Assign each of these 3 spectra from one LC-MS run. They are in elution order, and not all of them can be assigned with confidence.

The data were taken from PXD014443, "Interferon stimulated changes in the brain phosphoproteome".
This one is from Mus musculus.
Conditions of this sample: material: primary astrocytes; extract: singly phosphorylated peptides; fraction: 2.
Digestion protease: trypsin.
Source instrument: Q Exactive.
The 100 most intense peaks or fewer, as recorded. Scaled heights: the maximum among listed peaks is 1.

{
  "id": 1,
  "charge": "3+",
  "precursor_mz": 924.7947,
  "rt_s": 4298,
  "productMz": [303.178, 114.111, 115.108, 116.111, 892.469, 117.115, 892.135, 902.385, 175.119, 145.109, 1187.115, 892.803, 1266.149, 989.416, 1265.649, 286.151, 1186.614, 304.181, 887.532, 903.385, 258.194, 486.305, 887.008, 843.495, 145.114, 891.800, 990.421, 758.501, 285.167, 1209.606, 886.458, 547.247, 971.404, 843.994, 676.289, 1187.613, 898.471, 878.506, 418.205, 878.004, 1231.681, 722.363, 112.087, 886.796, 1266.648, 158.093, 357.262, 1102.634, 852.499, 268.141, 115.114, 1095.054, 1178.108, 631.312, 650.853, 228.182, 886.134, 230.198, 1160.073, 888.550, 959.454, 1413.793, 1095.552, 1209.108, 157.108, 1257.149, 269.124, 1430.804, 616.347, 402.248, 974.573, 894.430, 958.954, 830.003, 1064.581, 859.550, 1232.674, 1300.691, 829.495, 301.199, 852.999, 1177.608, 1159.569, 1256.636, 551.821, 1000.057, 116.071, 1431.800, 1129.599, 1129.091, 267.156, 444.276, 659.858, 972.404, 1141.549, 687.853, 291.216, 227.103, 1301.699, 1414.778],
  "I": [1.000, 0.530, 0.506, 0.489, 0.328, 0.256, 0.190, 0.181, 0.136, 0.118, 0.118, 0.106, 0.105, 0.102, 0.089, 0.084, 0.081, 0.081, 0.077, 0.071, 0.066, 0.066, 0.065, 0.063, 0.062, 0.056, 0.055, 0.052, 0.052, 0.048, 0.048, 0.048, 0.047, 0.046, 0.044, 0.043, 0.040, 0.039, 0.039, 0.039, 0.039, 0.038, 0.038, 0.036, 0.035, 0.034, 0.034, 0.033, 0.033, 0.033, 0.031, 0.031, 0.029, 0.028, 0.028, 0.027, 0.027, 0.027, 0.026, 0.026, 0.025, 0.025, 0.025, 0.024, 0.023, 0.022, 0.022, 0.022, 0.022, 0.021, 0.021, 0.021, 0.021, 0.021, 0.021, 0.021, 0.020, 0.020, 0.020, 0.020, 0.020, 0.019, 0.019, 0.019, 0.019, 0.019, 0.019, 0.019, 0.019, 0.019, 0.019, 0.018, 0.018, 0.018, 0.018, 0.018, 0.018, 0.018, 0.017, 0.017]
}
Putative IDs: {"(+144.10)-LVEK(+144.10)ESQES(+79.97)LK(+144.10)SPEEEDQR": "75%", "(+144.10)-LVEK(+144.10)ESQESLK(+144.10)S(+79.97)PEEEDQR": "25%"}
Annotated peaks, assuming the first:
- 175.119: y1 +R
- 303.178: y2 +Q
- 418.205: y3 +D
- 547.247: y4 +E
- 676.289: y5 +E
- 902.385: y7 +PE
- 989.416: y8 +S
- 631.312: y9++ +K(+144.10)
- 687.853: y10++ +L
- 258.194: b1 +(+144.10)-L
- 357.262: b2 +V
- 486.305: b3 +E
- 758.501: b4 +K(+144.10)
- 444.276: b5++ +E
- 974.573: b6 +S
- 1102.634: b7 +Q
- 551.821: b7++
- 1231.681: b8 +E
- 616.347: b8++
- 157.108: y1-H2O
- 158.093: y1-NH3
- 285.167: y2-H2O
- 286.151: y2-NH3
- 971.404: y8-H2O
- 722.363: y11-H3PO4++
- 894.430: y14-H3PO4++
- 958.954: y15-H3PO4++
- 1095.054: y16-H3PO4++
- 1159.569: y17-H3PO4++
- 1209.108: y18-H3PO4++
- 1300.691: b9-H3PO4
- 650.853: b9-H3PO4++
- 1413.793: b10-H3PO4
- 843.495: b11-H3PO4++
- 887.008: b12-H3PO4++
- 1000.057: b14-H3PO4++
- 1064.581: b15-H3PO4++
- 1129.091: b16-H3PO4++
- 1186.614: b17-H3PO4++
- 230.198: a1
- 892.135: precursor-H3PO4+++
- 227.103: PE internal
- 402.248: EK(+144.10) internal
- 112.087: imm(R-NH3)
- 145.109: whole tag
- 114.111: reporter
- 115.108: reporter
- 115.114: reporter
- 116.111: reporter
- 117.115: reporter
- 304.181: y2 M+1
- 843.994: b11-H3PO4++ M+1
- 892.469: precursor-H3PO4+++ M+1
- 892.803: precursor-H3PO4+++ M+2
- 903.385: y7 M+1
- 959.454: y15-H3PO4++ M+1
- 972.404: y8-H2O M+1
- 990.421: y8 M+1
- 1095.552: y16-H3PO4++ M+1
- 1129.599: b16-H3PO4++ M+1
- 1160.073: y17-H3PO4++ M+1
- 1187.115: b17-H3PO4++ M+1
- 1187.613: b17-H3PO4++ M+2
- 1209.606: y18-H3PO4++ M+1
- 1232.674: b8 M+1
- 1301.699: b9-H3PO4 M+1

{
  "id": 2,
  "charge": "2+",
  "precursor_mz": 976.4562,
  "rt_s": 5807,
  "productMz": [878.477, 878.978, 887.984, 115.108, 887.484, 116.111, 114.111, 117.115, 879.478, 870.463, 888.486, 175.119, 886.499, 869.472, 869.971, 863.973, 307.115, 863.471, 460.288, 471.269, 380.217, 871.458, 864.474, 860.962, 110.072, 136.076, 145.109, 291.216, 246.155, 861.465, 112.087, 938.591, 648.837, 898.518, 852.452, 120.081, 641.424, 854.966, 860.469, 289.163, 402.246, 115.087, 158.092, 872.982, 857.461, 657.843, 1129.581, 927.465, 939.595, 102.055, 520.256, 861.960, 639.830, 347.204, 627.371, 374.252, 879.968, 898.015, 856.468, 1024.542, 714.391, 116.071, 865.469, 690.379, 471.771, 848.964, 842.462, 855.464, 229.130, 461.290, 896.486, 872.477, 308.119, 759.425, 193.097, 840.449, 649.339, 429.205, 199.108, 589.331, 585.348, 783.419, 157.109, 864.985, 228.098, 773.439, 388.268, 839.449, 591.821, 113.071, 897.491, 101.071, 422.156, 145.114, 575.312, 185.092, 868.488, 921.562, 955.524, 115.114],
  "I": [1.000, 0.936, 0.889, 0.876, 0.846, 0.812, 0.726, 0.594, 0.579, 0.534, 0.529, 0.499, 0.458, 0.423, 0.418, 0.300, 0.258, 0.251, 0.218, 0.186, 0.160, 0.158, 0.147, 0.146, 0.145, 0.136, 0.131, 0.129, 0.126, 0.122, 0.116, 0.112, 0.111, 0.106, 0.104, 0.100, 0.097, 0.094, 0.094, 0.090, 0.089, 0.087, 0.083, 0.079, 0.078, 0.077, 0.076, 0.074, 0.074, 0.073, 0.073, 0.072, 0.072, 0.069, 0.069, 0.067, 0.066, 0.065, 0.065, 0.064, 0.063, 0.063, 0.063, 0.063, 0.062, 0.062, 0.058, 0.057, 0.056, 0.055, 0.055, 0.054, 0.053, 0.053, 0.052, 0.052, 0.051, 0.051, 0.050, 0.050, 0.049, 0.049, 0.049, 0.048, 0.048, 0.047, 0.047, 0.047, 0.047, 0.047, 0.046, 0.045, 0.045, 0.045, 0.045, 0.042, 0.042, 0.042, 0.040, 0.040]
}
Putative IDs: {"(+144.10)-GSLS(+79.97)RSSS(+79.97)PVTELTAR": "65%", "(+144.10)-GSLSRS(+79.97)SS(+79.97)PVTELTAR": "20%", "(+144.10)-GSLSRSS(+79.97)S(+79.97)PVTELTAR": "10%"}
Annotated peaks, assuming the first:
- 175.119: y1 +R
- 246.155: y2 +A
- 347.204: y3 +T
- 460.288: y4 +L
- 589.331: y5 +E
- 690.379: y6 +T
- 886.499: y8 +PV
- 289.163: b2 +(+144.10)-GS
- 402.246: b3 +L
- 157.109: y1-H2O
- 158.092: y1-NH3
- 229.130: y2-NH3
- 868.488: y8-H2O
- 869.472: y8-NH3
- 955.524: y9-H3PO4
- 1129.581: y11-H3PO4
- 471.269: b4-H3PO4
- 627.371: b5-H3PO4
- 374.252: a3
- 927.465: precursor-H3PO4++
- 102.055: imm(E)
- 112.087: imm(R-NH3)
- 145.109: whole tag
- 114.111: reporter
- 115.108: reporter
- 115.114: reporter
- 116.111: reporter
- 117.115: reporter
- 461.290: y4 M+1

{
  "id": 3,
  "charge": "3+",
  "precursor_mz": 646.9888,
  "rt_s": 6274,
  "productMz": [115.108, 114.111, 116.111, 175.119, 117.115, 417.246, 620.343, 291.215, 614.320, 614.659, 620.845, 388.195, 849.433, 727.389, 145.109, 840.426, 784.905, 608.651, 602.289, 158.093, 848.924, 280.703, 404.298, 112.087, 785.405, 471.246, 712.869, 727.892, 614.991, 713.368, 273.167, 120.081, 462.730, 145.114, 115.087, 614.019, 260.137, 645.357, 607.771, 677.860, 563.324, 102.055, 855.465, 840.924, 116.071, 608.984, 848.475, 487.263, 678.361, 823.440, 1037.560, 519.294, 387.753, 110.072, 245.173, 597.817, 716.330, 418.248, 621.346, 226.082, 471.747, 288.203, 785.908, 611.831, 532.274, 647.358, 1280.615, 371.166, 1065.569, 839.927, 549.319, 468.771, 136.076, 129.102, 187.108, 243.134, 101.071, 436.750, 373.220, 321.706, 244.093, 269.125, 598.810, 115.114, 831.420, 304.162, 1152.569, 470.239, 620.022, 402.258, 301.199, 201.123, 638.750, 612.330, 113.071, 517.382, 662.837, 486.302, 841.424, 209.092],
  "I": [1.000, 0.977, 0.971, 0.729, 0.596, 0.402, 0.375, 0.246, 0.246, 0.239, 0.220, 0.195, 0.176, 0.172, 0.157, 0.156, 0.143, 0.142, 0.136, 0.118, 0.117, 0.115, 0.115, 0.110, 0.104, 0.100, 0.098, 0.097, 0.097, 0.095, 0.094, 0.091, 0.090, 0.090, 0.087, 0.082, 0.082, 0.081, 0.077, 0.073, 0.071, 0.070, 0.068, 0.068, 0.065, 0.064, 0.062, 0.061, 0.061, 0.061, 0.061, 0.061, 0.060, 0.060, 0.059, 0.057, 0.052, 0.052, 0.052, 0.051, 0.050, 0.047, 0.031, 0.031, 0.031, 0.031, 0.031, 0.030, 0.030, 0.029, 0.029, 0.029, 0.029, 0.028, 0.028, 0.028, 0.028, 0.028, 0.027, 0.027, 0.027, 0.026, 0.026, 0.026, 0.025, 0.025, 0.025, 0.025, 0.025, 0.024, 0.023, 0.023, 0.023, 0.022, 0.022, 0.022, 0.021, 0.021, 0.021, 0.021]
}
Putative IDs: {"(+144.10)-QDVDNAS(+79.97)LARLDLER": "99%"}
Annotated peaks:
- 175.119: y1 +R
- 304.162: y2 +E
- 417.246: y3 +L
- 532.274: y4 +D
- 645.357: y5 +L
- 436.750: y7++ +AR
- 1152.569: y9 +S(+79.97)L
- 273.167: b1 +(+144.10)-Q
- 388.195: b2 +D
- 487.263: b3 +V
- 602.289: b4 +D
- 716.330: b5 +N
- 158.093: y1-NH3
- 855.465: y7-NH3
- 563.324: y10-H3PO4++
- 620.343: y11-H3PO4++
- 677.860: y12-H3PO4++
- 727.389: y13-H3PO4++
- 784.905: y14-H3PO4++
- 371.166: b2-NH3
- 470.239: b3-NH3
- 598.810: b10-H3PO4++
- 712.869: b12-H3PO4++
- 245.173: a1
- 614.320: precursor-H3PO4+++
- 243.134: LE internal
- 471.246: LDLE internal
- 101.071: imm(Q)
- 102.055: imm(E)
- 112.087: imm(R-NH3)
- 145.109: whole tag
- 114.111: reporter
- 115.108: reporter
- 115.114: reporter
- 116.111: reporter
- 117.115: reporter
- 418.248: y3 M+1
- 614.659: precursor-H3PO4+++ M+1
- 614.991: precursor-H3PO4+++ M+2
- 620.845: y11-H3PO4++ M+1
- 621.346: y11-H3PO4++ M+2
- 678.361: y12-H3PO4++ M+1
- 713.368: b12-H3PO4++ M+1
- 727.892: y13-H3PO4++ M+1
- 785.405: y14-H3PO4++ M+1
- 785.908: y14-H3PO4++ M+2